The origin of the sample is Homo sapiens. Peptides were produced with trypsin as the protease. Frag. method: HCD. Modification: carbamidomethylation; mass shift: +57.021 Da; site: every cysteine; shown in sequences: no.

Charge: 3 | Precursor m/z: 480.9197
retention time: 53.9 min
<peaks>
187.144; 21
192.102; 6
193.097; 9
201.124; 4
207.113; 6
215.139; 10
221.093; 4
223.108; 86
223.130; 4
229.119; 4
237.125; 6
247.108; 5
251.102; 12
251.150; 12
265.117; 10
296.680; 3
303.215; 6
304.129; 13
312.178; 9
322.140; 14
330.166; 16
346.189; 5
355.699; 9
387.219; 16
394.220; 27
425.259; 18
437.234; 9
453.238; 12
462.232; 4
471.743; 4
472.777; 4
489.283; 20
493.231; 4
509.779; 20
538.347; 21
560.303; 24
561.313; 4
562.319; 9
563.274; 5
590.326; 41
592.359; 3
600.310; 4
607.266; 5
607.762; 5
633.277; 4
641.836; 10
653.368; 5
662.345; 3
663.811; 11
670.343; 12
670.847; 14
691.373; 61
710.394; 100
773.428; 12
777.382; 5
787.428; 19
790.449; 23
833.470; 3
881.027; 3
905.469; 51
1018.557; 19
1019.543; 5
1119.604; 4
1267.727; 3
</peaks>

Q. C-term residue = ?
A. Lysine, i.e. K.

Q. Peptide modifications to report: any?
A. Yes, it carries deamidation on Q11.

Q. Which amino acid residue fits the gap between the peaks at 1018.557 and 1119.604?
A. The gap amounts to 101.047; the matching residue is threonine (T) at residue mass 101.048.

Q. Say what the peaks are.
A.
- y(2) +RK, 303.22
- y(4) +GQ[+0.9840], 489.28
- y(5) +T, 590.33
- y(6) +T, 691.37
- y(6)++, 346.19
- y(7) +V, 790.45
- y(8) +D, 905.47
- y(8)++, 453.24
- y(9) +L, 1018.56
- y(9)++, 509.78
- y(10) +T, 1119.60
- y(10)++, 560.30
- y(11)++ +Y, 641.84
- y(12)++ +G, 670.34
- b(3) +TGY, 322.14
- b(3)-H2O, 304.13
- TLD internal, 330.17
- YTLD internal, 493.23
- y(12)++ iso1, 670.85

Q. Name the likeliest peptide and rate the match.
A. TGYTLDVTTGQ[+0.9840]RK, probability 0.99